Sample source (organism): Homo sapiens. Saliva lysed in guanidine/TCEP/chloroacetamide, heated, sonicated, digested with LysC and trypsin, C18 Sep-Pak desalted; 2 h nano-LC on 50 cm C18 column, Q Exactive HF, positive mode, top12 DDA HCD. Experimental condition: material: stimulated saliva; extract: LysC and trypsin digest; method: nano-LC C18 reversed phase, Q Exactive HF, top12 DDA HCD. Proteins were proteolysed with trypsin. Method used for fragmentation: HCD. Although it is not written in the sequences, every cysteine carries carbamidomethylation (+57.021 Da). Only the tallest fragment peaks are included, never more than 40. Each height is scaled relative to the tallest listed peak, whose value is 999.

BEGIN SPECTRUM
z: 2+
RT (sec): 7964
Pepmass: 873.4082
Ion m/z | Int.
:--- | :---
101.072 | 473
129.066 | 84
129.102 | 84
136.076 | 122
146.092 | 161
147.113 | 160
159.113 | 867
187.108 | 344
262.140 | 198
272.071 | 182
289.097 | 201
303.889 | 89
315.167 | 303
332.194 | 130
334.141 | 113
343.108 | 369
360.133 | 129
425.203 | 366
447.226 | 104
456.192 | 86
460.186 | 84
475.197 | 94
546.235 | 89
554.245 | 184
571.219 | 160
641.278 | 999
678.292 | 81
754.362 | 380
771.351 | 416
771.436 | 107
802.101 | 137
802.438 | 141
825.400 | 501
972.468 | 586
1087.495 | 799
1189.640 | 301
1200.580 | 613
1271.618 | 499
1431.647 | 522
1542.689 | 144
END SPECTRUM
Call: SVQCALDFAISEYN[+0.9840]K
Estimated confidence: 0.99
Mods: deamidation on N14; Formula: C76H116N18O27S; Theoretical neutral mass: 1744.7978 Da; Cleavages seen: 13 of 14; From protein: Cystatin-D (CST5, P28325); Protein positions: 43-57; Species: Homo sapiens; Precursor neutral mass: 1744.802 Da; Order not fixed by the main ion series: S1-V2
Identified fragments: y5 = 641.278, a2 = 159.113, y9 = 1087.495, y10 = 1200.580, y8 = 972.468, y12 = 1431.647, y7 = 825.400, y11 = 1271.618, imm Q = 101.072, y13-18(2+) = 771.351, y6 = 754.362, y3 = 425.203, b2 = 187.108, b3 = 315.167, internal QC = 289.097, y2 = 262.140, y4 = 554.245, y1 = 147.113, y13-17 = 1542.689, internal QCA = 360.133, imm Y = 136.076, internal DFA = 334.141, internal ALDF = 447.226, b4 = 475.197, b5 = 546.235, y1-18 = 129.102, internal CALD = 460.186